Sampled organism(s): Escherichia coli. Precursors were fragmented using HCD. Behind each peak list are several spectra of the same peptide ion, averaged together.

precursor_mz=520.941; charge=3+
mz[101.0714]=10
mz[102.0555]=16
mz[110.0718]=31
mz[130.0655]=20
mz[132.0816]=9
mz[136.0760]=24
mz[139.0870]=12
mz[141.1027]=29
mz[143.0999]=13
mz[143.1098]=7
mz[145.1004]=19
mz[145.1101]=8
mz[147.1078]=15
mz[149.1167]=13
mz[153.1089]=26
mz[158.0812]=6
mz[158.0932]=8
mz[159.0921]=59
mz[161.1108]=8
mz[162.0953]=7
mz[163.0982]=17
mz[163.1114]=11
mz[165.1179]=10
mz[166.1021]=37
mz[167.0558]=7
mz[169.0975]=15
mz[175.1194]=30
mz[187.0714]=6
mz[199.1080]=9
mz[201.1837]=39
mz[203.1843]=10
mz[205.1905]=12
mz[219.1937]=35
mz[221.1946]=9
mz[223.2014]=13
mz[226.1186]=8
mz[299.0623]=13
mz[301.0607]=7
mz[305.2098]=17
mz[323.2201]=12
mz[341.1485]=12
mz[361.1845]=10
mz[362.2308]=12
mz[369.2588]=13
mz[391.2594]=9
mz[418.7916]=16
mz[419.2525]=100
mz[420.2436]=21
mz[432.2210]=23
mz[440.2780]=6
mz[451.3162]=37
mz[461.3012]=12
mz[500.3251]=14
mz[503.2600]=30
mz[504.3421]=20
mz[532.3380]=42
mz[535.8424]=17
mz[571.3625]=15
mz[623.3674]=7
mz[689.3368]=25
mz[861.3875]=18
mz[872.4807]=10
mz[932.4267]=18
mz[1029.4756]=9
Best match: (+304.21)-NLPAGDWAAGER
Assignment confidence: firm
Calculated monoisotopic mass: 1559.7999 Da
Matched intensity: 40%
Cleavages seen: 9 of 11
Species: Escherichia coli
Fragment annotation:
mz[101.0714]=10 [n/a]
mz[102.0555]=16 [imm(E)]
mz[110.0718]=31 [n/a]
mz[130.0655]=20 [n/a]
mz[132.0816]=9 [n/a]
mz[136.0760]=24 [n/a]
mz[139.0870]=12 [n/a]
mz[141.1027]=29 [n/a]
mz[143.0999]=13 [n/a]
mz[143.1098]=7 [n/a]
mz[145.1004]=19 [n/a]
mz[145.1101]=8 [n/a]
mz[147.1078]=15 [n/a]
mz[149.1167]=13 [n/a]
mz[153.1089]=26 [n/a]
mz[158.0812]=6 [n/a]
mz[158.0932]=8 [y1-NH3]
mz[159.0921]=59 [imm(W)]
mz[161.1108]=8 [n/a]
mz[162.0953]=7 [n/a]
mz[163.0982]=17 [n/a]
mz[163.1114]=11 [n/a]
mz[165.1179]=10 [n/a]
mz[166.1021]=37 [n/a]
mz[167.0558]=7 [n/a]
mz[169.0975]=15 [n/a]
mz[175.1194]=30 [y1]
mz[187.0714]=6 [n/a]
mz[199.1080]=9 [n/a]
mz[201.1837]=39 [n/a]
mz[203.1843]=10 [n/a]
mz[205.1905]=12 [n/a]
mz[219.1937]=35 [n/a]
mz[221.1946]=9 [n/a]
mz[223.2014]=13 [n/a]
mz[226.1186]=8 [internal PAG]
mz[299.0623]=13 [n/a]
mz[301.0607]=7 [n/a]
mz[305.2098]=17 [cleaved tag]
mz[323.2201]=12 [n/a]
mz[341.1485]=12 [internal PAGD]
mz[361.1845]=10 [y3]
mz[362.2308]=12 [n/a]
mz[369.2588]=13 [n/a]
mz[391.2594]=9 [a1]
mz[418.7916]=16 [n/a]
mz[419.2525]=100 [b1]
mz[420.2436]=21 [n/a]
mz[432.2210]=23 [y4]
mz[440.2780]=6 [n/a]
mz[451.3162]=37 [n/a]
mz[461.3012]=12 [n/a]
mz[500.3251]=14 [n/a]
mz[503.2600]=30 [y5]
mz[504.3421]=20 [a2]
mz[532.3380]=42 [b2]
mz[535.8424]=17 [n/a]
mz[571.3625]=15 [n/a]
mz[623.3674]=7 [n/a]
mz[689.3368]=25 [y6]
mz[861.3875]=18 [y8]
mz[872.4807]=10 [b6]
mz[932.4267]=18 [y9]
mz[1029.4756]=9 [y10]